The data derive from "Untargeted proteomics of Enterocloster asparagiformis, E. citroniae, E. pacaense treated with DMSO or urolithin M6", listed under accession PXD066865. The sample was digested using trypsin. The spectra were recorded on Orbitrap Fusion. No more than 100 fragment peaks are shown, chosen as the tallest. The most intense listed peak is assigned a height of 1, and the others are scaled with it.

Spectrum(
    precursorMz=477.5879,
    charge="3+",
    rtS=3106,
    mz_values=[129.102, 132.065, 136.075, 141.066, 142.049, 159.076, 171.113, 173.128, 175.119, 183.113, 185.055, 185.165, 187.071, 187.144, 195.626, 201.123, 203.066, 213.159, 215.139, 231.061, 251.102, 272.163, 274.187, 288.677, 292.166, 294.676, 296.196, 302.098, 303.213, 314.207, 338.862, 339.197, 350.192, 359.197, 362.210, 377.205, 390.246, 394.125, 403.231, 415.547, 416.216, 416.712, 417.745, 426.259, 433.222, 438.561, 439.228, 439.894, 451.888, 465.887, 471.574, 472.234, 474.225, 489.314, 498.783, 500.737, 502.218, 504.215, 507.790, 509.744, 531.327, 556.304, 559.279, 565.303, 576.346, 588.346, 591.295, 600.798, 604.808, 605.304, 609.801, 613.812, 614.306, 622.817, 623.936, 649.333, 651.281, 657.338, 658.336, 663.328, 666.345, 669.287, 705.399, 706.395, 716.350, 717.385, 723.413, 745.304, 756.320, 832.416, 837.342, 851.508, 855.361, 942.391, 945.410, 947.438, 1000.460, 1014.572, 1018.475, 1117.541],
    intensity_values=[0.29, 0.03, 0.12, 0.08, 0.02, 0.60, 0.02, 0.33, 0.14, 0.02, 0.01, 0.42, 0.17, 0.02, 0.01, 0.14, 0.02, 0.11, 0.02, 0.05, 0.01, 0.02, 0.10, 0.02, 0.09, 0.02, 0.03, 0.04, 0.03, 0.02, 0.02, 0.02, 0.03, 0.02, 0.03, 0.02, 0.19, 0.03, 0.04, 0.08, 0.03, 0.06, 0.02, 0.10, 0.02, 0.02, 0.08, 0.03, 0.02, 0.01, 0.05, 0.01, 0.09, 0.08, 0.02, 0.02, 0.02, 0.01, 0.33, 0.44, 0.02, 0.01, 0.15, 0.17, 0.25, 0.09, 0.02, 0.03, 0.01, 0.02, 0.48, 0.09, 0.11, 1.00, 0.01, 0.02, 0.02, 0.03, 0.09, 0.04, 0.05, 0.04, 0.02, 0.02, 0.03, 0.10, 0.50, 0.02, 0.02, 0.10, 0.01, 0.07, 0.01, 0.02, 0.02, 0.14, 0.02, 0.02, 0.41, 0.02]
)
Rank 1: VITVADDEGKEVR
Match confidence: confident, 99%
Elemental formula: C60H103N17O23
Monoisotopic mass: 1429.7413 Da
Mass error: +0.4 ppm
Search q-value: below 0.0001
From protein: DUF2611 domain-containing protein (WMQ36_04110, A0ABV1D185)
Species: Enterocloster hominis
Precursor neutral mass: 1429.742 Da
Stretches of unproven order: none
Marked peaks: 609.801 = y11 2+, 509.744 = y9 2+, 185.165 = a2, 1018.475 = y9, 559.279 = y10 2+, 947.438 = y8, 175.119 = y1, 213.159 = b2, 274.187 = y2, 832.416 = y7, 717.385 = y6, 588.346 = y5, 474.225 = y8 2+, 416.712 = y7 2+, 666.345 = y12 2+, 403.231 = y3, 350.192 = y6-H2O 2+, 296.196 = b3-H2O, 657.338 = y12-H2O 2+, 600.798 = y11-H2O 2+, 1117.541 = y10, 1000.460 = y9-H2O, 359.197 = y6 2+, 500.737 = y9-H2O 2+, 294.676 = y5 2+, 531.327 = y4, 314.207 = b3, 272.163 = internal TVA
Probable second peptide in the scan: DADDYKFSVSKR (3+, m/z 477.57): 187.071 = b2, 302.098 = b3, 303.213 = y2, 390.246 = y3, 489.314 = y4, 576.346 = y5, 723.413 = y6, 851.508 = y7, 1014.572 = y8